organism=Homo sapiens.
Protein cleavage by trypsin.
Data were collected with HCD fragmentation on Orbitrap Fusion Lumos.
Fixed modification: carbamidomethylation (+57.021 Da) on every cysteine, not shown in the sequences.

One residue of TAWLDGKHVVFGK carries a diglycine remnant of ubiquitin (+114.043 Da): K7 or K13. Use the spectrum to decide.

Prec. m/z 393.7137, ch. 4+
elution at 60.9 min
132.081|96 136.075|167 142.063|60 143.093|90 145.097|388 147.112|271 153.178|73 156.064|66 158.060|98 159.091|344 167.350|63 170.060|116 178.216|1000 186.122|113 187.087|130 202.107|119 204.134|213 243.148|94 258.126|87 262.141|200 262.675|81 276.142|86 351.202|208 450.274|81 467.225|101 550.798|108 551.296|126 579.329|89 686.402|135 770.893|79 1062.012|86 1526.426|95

Modification at K7 explains y1 at 147.112, y2 at 204.134 and y3 at 351.202; modification at K13 does not. The site turns out to be K7: TAWLDGK[GG]HVVFGK.

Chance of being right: 0.99
Fragment assignments: 147.112 is y1 | 204.134 is y2 | 351.202 is y3 | 450.274 is y4 | 686.402 is y6 | 550.798 is y9^2 | 186.122 is y2-H2O | 145.097 is a2 | 159.091 is Imm-W | 551.296 is y9^2 M+1